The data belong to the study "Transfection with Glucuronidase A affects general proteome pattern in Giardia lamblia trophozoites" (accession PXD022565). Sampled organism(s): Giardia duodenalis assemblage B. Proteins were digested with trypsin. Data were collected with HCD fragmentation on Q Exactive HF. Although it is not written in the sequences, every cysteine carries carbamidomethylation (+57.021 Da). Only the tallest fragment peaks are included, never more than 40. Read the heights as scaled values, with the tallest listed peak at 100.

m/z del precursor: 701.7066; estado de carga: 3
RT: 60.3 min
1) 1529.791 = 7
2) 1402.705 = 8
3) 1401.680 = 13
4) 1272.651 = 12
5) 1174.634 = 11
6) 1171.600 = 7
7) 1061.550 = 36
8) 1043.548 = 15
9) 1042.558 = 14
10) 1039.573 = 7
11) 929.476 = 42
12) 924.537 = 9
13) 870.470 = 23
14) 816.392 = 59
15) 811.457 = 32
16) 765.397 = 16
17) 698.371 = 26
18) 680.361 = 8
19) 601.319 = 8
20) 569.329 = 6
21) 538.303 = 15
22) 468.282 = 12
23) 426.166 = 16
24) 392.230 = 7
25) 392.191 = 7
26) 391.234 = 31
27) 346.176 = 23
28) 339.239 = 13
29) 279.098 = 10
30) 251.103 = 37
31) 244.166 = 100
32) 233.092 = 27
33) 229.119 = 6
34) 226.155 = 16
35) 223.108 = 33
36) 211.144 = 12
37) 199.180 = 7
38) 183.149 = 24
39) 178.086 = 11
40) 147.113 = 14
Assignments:
- 147.113: y1
- 244.166: y2
- 391.234: y3
- 538.303: y4
- 816.392: y6
- 929.476: y7
- 1042.558: y8
- 1171.600: y9
- 1272.651: y10
- 1529.791: y12
- 765.397: y12^2
- 870.470: y14^2
- 251.103: b2
- 1061.550: b9
- 1174.634: b10
- 226.155: y2-18
- 233.092: b2-18
- 346.176: b3-18
- 1043.548: b9-18
- 223.108: a2
- 183.149: LP-28 internal
- 211.144: LP internal
- 229.119: ID internal
- 279.098: DY internal
- 339.239: PIK internal
- 426.166: DYF internal
- 468.282: PIKE internal
- 569.329: PIKET internal
- 698.371: PIKETE internal
Suggested sequence: YSLPIKETEIIDYFFPK
How sure: very strong, 99%
Next best: none close
Calculated mass: 2102.0976 Da | Precursor mass error: +0.2 ppm | Explained intensity: 85% | Backbone bonds with an ion: 12 of 16 | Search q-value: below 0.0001